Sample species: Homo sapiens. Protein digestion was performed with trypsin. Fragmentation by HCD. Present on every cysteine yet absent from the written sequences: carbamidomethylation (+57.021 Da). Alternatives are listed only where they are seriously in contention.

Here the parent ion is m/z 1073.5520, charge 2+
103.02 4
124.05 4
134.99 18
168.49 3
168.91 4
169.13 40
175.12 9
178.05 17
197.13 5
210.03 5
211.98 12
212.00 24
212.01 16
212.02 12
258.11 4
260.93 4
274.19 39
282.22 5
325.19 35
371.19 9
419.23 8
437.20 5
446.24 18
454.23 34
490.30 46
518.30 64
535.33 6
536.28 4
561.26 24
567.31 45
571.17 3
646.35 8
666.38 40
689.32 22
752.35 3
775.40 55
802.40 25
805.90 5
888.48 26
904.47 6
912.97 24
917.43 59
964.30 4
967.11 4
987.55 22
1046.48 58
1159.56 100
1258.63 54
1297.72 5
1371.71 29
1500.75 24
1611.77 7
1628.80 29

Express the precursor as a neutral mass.
Applying (m/z − 1.00728) × 2 yields 2145.089 Da.

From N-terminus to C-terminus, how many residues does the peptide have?
A total of 19 residues.

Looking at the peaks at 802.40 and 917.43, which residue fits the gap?
Gap 115.03: aspartate (D), residue mass 115.03.

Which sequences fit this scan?
* [Gln->pyro-Glu]-QPIPVQELVLEDLQDGDVR 99%

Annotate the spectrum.
  175.12 y1
  274.19 y2
  446.24 y4
  561.26 y5
  689.32 y6
  802.40 y7
  917.43 y8
  1046.48 y9
  1159.56 y10
  1258.63 y11
  1371.71 y12
  1500.75 y13
  1628.80 y14
  912.97 y16^2
  419.23 b4
  518.30 b5
  646.35 b6
  775.40 b7
  888.48 b8
  987.55 b9
  1611.77 y14-NH3
  805.90 y14-H2O^2
  904.47 y16-NH3^2
  490.30 a5
  169.13 int PV-CO
  197.13 int PV
  258.11 int QE
  325.19 int PVQ
  371.19 int QEL
  454.23 int PVQE
  535.33 int PIPVQ
  567.31 int PVQEL
  666.38 int PVQELV

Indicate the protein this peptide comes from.
Neuroepithelial cell-transforming gene 1 protein (NET1, Q7Z628), residues 429 to 447.

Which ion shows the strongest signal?
m/z 1159.56 = y10; the last 10 residues (LEDLQDGDVR), charge 1+.

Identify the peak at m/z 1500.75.
The annotation at m/z 1500.75 is y13, which stands for the last 13 residues (ELVLEDLQDGDVR), charge 1+.

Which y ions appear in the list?
y1, y2, y4, y5, y6, y7, y8, y9, y10, y11, y12, y13, y14 and y16.